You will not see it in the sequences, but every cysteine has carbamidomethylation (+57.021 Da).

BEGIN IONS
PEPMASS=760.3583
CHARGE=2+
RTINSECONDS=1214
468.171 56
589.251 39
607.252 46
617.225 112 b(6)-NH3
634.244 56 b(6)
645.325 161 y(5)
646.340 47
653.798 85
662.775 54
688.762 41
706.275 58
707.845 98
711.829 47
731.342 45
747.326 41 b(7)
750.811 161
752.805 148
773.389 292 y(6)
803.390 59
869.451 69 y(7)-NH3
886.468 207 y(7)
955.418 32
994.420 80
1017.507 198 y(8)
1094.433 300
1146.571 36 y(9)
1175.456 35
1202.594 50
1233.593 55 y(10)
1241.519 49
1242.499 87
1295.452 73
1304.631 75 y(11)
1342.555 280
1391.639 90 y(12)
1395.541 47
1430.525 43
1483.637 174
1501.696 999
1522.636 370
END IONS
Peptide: QSASEMLQNDQIR
How sure: near certain
PTMs: none; Monoisotopic mass: 1518.7097 Da; Precursor error: -5.0 ppm; Intensity explained: 28%; Bonds covered: 8 of 12; Source protein: Translocation protein sec66 (PDIGIT_LOCUS2169, A0A9W4U505); Neutral mass: 1518.702 Da; Order not fixed by the main ion series: N9-R13

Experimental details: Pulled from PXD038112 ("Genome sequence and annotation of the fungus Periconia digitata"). Biological source: Periconia digitata. The sample: strain: Y3 (CNCM I-4278); material: mycelium. Enzyme: trypsin. Acquired on timsTOF Pro.